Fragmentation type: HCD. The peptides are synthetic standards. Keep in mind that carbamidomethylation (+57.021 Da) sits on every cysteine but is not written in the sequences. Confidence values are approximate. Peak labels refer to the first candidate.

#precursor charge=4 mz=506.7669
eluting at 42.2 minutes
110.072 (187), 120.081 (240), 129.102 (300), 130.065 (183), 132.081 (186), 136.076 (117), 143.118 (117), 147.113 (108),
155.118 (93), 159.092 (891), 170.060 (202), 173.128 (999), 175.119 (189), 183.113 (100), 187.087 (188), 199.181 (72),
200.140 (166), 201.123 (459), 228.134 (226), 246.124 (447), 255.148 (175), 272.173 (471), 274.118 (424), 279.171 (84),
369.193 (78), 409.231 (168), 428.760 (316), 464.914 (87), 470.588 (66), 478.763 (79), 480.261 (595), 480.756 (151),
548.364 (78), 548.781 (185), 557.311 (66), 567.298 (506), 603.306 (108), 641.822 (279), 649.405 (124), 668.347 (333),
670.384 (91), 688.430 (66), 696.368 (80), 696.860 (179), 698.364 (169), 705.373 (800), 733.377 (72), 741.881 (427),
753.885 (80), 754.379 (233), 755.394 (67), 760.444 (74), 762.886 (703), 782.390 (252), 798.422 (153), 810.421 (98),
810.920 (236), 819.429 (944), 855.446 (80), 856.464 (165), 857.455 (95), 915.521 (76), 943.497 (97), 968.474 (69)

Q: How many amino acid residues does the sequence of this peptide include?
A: A total of 17 residues.

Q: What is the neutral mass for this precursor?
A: The neutral mass is 2023.038 Da, from (m/z − 1.00728) × 4.

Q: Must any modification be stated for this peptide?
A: No modification to report.

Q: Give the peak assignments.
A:
110.072 imm. H
159.092 imm. W
173.128 a2
175.119 y1
183.113 b2-H2O
201.123 b2
246.124 int. SW-CO
255.148 y2-NH3
272.173 y2
274.118 int. SW
369.193 b3-H2O
409.231 y3
470.588 y12(3+)
567.298 y5
668.347 y6
696.368 y12-H2O(2+)
696.860 y12-NH3(2+)
705.373 y12(2+)
753.885 y13-H2O(2+)
754.379 y13-NH3(2+)
762.886 y13(2+)
782.390 y7
810.421 y14-H2O(2+)
810.920 y14-NH3(2+)
819.429 y14(2+)
968.474 y8

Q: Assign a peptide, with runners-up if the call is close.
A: LSWLDTRLAWNTSAHPR (prob. 99%)

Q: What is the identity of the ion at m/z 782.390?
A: The peak at m/z 782.390 comes from y7, that is, the last 7 residues (NTSAHPR), charge 1+.

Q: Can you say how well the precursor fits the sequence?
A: That is an error of -0.1 ppm, since the calculated m/z is 506.7670.

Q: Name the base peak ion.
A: That's a2 at m/z 173.128, in other words the first 2 residues (LS), charge 1+, minus CO.